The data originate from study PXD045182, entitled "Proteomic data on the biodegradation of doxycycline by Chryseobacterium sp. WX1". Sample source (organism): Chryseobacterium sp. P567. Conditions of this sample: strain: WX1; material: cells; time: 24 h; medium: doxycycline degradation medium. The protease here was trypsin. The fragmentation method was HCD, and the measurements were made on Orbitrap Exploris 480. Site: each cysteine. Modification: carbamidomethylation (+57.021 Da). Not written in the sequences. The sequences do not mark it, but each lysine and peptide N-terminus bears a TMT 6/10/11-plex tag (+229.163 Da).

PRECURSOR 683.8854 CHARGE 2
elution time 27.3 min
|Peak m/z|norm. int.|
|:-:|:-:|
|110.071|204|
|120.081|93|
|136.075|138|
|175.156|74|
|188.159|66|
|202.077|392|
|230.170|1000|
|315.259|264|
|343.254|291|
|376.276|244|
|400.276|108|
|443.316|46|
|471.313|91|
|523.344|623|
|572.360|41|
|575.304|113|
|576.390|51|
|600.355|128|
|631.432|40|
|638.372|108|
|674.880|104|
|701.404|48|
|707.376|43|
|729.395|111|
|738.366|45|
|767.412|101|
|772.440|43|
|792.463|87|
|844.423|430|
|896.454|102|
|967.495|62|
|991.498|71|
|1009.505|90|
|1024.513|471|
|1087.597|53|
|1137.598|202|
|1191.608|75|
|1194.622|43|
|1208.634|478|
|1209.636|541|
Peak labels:
  376.28 y(1)
  523.34 y(2)
  638.37 y(3)
  767.41 y(4)
  896.45 y(5)
  967.50 y(6)
  1024.51 y(7)
  343.25 b(1)
  400.28 b(2)
  471.31 b(3)
  600.36 b(4)
  729.40 b(5)
  844.42 b(6)
  991.50 b(7)
  315.26 a(1)
  443.32 a(3)
  572.36 a(4)
  701.40 a(5)
  674.88 precursor-H2O++
  120.08 immonium F
  230.17 tag ion
Top hit: IGAEEDFK
Assignment confidence: 99%
Modified residues: only the fixed ones | Formula: C56[13C]8H101N11[15N]2O19 | Calculated monoisotopic mass: 1365.7546 Da | Intensity explained: 62% | Bonds covered: 7 of 7 | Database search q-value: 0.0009 | Precursor neutral mass: 1365.756 Da | Termini: one end was not made by the enzyme